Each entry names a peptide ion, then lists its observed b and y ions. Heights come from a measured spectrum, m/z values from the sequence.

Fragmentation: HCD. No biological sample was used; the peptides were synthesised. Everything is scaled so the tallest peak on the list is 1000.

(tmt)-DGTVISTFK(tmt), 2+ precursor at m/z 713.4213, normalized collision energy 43
345.197 = 480 b1
376.276 = 490 y1
402.219 = 230 b2
503.266 = 1000 b3
523.344 = 310 y2
602.335 = 840 b4
624.392 = 220 y3
711.424 = 470 y4
715.419 = 420 b5
802.451 = 200 b6
824.508 = 220 y5
903.498 = 70 b7
923.576 = 80 y6
1024.624 = 20 y7
1050.567 = 20 b8
1081.646 = 100 y8

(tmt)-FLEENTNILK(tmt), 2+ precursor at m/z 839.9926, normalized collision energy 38
376.276 = 1000 y1
377.239 = 870 b1
489.360 = 630 y2
490.323 = 370 b2
602.444 = 200 y3
619.365 = 490 b3
716.487 = 190 y4
748.408 = 310 b4
817.534 = 140 y5
862.451 = 230 b5
931.577 = 150 y6
963.498 = 160 b6
1060.620 = 110 y7
1077.541 = 370 b7
1189.663 = 110 y8
1190.625 = 220 b8
1302.747 = 100 y9
1303.710 = 190 b9

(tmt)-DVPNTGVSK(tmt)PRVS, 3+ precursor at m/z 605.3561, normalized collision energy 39
205.118 = 20 y2
345.197 = 1000 b1
408.269 = 40 y5++
444.266 = 860 b2
451.785 = 70 y6++
458.272 = 280 y4
501.319 = 30 y7++
529.830 = 60 y8++
541.318 = 30 b3
580.353 = 70 y9++
637.375 = 40 y10++
655.361 = 160 b4
678.898 = 130 b9++
685.901 = 480 y11++
727.424 = 40 b10++
735.435 = 160 y12++
756.409 = 30 b5
813.430 = 110 b6
815.530 = 20 y5
902.562 = 90 y6
912.499 = 20 b7
999.531 = 20 b8
1001.630 = 20 y7
1058.652 = 60 y8
1159.700 = 30 y9
1273.743 = 30 y10
1370.795 = 40 y11

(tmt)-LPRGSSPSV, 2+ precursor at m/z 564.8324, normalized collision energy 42
118.086 = 90 y1
205.118 = 260 y2
302.171 = 700 y3
327.218 = 90 b4++
343.254 = 1000 b1
370.734 = 110 b5++
389.203 = 80 y4
414.250 = 240 b6++
462.777 = 90 b7++
506.293 = 320 b8++
596.408 = 20 b3
689.358 = 20 y7
740.462 = 20 b5
786.410 = 400 y8
827.494 = 60 b6
1011.578 = 20 b8

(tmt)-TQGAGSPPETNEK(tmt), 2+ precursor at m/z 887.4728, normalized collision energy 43
331.218 = 810 b1
376.276 = 850 y1
459.276 = 540 b2
473.756 = 50 y6++
505.318 = 360 y2
516.298 = 690 b3
522.282 = 140 y7++
587.335 = 550 b4
619.361 = 310 y3
644.357 = 900 b5
720.409 = 510 y4
731.389 = 1000 b6
828.441 = 70 b7
849.452 = 110 y5
946.504 = 450 y6
1043.557 = 870 y7
1054.537 = 100 b9
1130.589 = 90 y8
1187.611 = 130 y9
1258.648 = 40 y10
1269.627 = 30 b11
1315.669 = 70 y11
1398.670 = 50 b12

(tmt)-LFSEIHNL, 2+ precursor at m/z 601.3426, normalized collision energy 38
132.102 = 10 y1
246.145 = 60 y2
343.254 = 130 b1
383.204 = 120 y3
478.774 = 180 b6++
490.323 = 90 b2
496.288 = 10 y4
535.795 = 80 b7++
577.355 = 110 b3
706.397 = 1000 b4
819.481 = 680 b5
956.540 = 20 b6